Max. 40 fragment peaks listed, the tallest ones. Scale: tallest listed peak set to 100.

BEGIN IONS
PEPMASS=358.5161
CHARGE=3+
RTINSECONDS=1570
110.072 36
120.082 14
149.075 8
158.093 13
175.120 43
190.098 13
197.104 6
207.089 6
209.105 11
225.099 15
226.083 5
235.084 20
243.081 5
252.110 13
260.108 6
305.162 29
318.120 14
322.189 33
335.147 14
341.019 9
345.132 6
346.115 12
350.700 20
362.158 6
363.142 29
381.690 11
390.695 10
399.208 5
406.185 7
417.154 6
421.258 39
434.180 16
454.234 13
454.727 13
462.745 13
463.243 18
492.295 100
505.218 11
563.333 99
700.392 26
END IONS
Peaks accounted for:
175.120 y1
322.189 y2
421.258 y3
492.295 y4
563.333 y5
700.392 y6
350.700 y6²⁺
260.108 b2
158.093 y1-NH3
305.162 y2-NH3
399.208 y7-NH3²⁺
243.081 b2-NH3
209.105 internal-HA
252.110 internal-NH
110.072 imm(H)
120.082 imm(F)
Proposed peptide: MQNHAAVFR [99%]
Modified residues: none | Calculated monoisotopic mass: 1072.5236 Da | Precursor error: +2.6 ppm | Intensity explained: 64% | Protein: Succinate dehydrogenase [ubiquinone] flavoprotein subunit, mitochondrial (SDHA, P31040) | Location: 519-527 | Taxon: Homo sapiens | Measured neutral mass: 1072.526 Da

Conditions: Origin (species): Homo sapiens. Fragmentation by HCD.